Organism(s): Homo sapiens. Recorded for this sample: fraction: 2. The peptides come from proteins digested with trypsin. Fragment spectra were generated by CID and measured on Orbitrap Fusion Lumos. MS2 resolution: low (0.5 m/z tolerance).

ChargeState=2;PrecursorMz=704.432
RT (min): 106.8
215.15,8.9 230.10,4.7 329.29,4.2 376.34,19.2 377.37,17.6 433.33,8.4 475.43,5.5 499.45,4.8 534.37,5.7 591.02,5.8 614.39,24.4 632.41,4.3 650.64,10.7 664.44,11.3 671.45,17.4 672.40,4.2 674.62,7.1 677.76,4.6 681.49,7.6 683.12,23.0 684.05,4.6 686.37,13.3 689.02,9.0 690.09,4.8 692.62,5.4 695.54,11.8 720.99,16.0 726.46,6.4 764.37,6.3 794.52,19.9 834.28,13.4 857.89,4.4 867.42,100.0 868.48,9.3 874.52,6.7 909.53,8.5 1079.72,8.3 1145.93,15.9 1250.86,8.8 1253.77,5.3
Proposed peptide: [TMT6plex]-VGIDIFTGK[TMT6plex], probability 99%
Chemical formula: C60[13C]8H112N12[15N]2O17 | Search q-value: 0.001 | Termini: one end was not made by the enzyme
Matched peaks: {"b4": 614.39, "y5": 794.52, "y1": 376.34, "parent-H2O++": 695.54, "y4-NH3": 664.44, "y6": 909.53, "y2": 433.33, "y8": 1079.72, "y4": 681.49, "b6": 874.52, "y3": 534.37, "b3": 499.45, "b1": 329.29}